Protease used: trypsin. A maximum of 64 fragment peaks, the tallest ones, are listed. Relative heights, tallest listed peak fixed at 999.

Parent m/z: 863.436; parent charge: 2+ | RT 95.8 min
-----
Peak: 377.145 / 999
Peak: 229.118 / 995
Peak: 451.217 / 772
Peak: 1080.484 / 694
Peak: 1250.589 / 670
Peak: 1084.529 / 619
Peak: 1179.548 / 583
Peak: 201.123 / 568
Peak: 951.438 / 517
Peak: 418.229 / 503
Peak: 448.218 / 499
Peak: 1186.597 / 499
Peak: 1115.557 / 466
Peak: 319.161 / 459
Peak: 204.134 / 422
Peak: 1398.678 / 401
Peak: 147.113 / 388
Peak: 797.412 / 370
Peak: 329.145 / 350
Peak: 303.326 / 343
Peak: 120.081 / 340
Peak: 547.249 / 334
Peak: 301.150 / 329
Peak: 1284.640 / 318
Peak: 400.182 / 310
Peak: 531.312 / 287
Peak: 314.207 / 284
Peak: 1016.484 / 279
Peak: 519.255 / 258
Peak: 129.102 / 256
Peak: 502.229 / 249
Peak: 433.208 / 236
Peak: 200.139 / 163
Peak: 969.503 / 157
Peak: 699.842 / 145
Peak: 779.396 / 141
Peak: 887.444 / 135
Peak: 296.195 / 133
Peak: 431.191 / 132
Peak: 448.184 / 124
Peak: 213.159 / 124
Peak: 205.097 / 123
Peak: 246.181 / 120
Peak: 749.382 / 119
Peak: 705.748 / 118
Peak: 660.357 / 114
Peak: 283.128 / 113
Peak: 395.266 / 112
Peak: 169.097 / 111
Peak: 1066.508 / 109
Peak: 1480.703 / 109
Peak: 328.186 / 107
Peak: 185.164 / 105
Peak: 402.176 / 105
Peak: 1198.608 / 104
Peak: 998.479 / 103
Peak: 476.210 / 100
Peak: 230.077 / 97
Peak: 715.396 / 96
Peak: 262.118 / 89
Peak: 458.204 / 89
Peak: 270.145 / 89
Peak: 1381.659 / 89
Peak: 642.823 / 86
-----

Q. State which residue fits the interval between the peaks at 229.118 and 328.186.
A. They sit 99.068 apart, and that matches valine (V) (residue mass 99.068).

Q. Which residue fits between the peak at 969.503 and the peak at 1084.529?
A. The two peaks differ by 115.026; this matches aspartate (D), residue mass 115.027.

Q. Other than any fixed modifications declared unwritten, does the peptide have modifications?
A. No reportable modification.

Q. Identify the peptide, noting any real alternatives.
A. DLVNSLDTAHEEGVVK
Reliability: 99%
Other candidates: none

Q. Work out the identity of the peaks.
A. 229.118 [b2], 1084.529 [y10], 201.123 [a2], 1398.678 [y13], 147.113 [y1], 797.412 [y7], 301.150 [internal-VNS], 1284.640 [y12], 531.312 [y5], 129.102 [y1-H2O], 969.503 [y9], 699.842 [y13^2+], 779.396 [y7-H2O], 246.181 [y2], 749.382 [y14^2+], 660.357 [y6], 1066.508 [b10], 1480.703 [b14], 328.186 [b3], 1381.659 [y13-NH3], 642.823 [y12^2+]

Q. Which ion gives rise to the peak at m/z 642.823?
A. At m/z 642.823: y12^2+, corresponding to the last 12 residues (SLDTAHEEGVVK), charge 2+.

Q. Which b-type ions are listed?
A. b2, b3, b10 and b14.

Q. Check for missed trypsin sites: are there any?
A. Missed sites: 0.

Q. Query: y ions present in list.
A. y1, y2, y5, y6, y7, y9, y10, y12, y13 and y14.